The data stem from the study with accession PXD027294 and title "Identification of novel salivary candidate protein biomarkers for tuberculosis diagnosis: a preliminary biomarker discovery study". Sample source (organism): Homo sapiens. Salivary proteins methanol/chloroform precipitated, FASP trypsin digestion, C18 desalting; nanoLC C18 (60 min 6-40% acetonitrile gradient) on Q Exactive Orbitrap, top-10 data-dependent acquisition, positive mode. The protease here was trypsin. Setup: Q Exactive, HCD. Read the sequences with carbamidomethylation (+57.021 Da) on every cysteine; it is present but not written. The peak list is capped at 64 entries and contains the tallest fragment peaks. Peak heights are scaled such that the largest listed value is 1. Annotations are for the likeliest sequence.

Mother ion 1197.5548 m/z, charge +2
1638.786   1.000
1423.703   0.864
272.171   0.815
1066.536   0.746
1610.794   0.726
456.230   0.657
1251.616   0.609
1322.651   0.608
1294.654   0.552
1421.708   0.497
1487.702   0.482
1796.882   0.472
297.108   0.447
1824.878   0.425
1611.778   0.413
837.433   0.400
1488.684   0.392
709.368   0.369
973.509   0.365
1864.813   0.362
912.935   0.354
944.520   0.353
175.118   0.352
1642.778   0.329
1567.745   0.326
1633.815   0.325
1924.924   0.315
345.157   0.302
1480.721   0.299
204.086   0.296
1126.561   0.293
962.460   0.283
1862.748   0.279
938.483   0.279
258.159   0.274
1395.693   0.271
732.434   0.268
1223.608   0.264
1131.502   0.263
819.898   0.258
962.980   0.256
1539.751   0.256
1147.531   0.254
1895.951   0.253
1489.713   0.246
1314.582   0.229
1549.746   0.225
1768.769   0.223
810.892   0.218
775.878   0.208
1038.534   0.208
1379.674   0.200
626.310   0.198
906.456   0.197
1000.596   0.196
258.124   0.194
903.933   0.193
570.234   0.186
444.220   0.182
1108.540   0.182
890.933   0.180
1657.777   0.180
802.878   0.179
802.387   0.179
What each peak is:
297.108	y2+ +YD
570.234	y5+ +VSS
456.230	b4+
709.368	b7+ +PGV
837.433	b8+ +Q
938.483	b9+ +T
1066.536	b10+ +Q
1251.616	b12+ +GQ
626.310	b12++
1322.651	b13+ +A
1423.703	b14+ +T
1480.721	b15+ +G
1567.745	b16+ +S
1638.786	b17+ +A
819.898	b17++
1824.878	b18+ +W
912.935	b18++
962.460	b19++ +V
1549.746	b16-H2O+
775.878	b16-NH3++
810.892	b17-H2O++
903.933	b18-H2O++
1038.534	a10+
1294.654	a13+
1539.751	a16+
1610.794	a17+
1796.882	a18+
258.124	internal AW
345.157	internal SAW
444.220	internal SAWV
Call: GQNRPGVQTQGQATGSAWVSSYD, firm, 99%
Modified residues: none
Precursor error: -1.9 ppm
Species: Homo sapiens
Precursor neutral mass: 2393.095 Da
Specificity: one end was not made by the enzyme
Stretches of unproven order: G1-R4, P5-V7, G11-Q12, Y22-D23